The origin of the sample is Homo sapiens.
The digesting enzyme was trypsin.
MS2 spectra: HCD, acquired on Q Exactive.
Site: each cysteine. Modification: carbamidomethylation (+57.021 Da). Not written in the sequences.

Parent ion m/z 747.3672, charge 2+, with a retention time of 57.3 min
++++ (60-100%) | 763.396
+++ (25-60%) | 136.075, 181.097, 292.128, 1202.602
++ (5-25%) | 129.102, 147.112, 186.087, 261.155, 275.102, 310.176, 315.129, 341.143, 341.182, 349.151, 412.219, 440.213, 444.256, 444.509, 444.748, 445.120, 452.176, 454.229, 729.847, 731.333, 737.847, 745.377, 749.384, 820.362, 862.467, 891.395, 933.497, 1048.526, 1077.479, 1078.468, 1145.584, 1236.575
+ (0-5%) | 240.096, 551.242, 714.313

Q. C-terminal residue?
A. Lysine, written K.

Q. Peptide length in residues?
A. Residues: 14.

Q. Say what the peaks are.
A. 129.102 (y1-H2O) | 136.075 (imm Y) | 147.112 (y1) | 186.087 (int. QG) | 275.102 (b2-NH3) | 292.128 (b2) | 310.176 (y2) | 341.143 (int. GPDA) | 349.151 (b3) | 454.229 (int. PGALD) | 714.313 (b7-NH3) | 731.333 (b7) | 745.377 (y7-H2O) | 763.396 (y7) | 862.467 (y8) | 933.497 (y9) | 1048.526 (y10) | 1145.584 (y11) | 1202.602 (y12)

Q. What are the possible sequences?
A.
1) YQGPDAVPGALDYK [high]

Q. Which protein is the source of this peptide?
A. Alpha-actinin-4 (ACTN4, O43707), residues 886 to 899.